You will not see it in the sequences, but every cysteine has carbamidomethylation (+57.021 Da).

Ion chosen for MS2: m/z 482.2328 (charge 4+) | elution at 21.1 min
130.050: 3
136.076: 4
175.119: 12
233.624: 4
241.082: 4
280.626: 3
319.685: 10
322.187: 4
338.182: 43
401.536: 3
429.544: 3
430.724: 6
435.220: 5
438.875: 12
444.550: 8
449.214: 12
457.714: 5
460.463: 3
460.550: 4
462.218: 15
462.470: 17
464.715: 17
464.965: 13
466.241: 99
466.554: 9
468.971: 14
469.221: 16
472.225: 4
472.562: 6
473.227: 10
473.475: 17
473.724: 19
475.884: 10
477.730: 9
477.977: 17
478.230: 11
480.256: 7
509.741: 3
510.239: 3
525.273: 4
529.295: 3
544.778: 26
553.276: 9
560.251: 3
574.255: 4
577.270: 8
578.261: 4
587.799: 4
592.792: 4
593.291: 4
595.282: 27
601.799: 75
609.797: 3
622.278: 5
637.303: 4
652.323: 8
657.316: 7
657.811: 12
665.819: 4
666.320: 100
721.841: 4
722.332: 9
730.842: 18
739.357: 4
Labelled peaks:
y1+	175.12
y2+	338.18
y3+	466.24
y3++	233.62
y4+	595.28
b3+	322.19
b6+	553.28
b9++	430.72
b10++	480.26
b11++	544.78
b12++	601.80
b12+++	401.54
b13++	666.32
b13+++	444.55
b14++	730.84
y3-NH3+	449.21
y4-H2O+	577.27
y4-NH3+	578.26
b12-H2O++	592.79
b12-NH3++	593.29
b13-H2O++	657.32
b13-NH3++	657.81
b14-H2O++	721.84
b14-NH3++	722.33
parent-H2O++++	477.73
parent-NH3++++	477.98
imm(Y)	136.08
parent-NH3++++ iso1	478.23
Matches:
1. AIHSSGLGHVENEEQYR | 99%
Modifications: none; Chemical formula: C81H124N26O29; Precursor error: -0.3 ppm; Residues whose order the peaks leave open: A1-H3, S4-G6, L7-H9

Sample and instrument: Recorded for this sample: run type: standard. Ion dissociation was performed by HCD. The sample consists of synthetic peptides.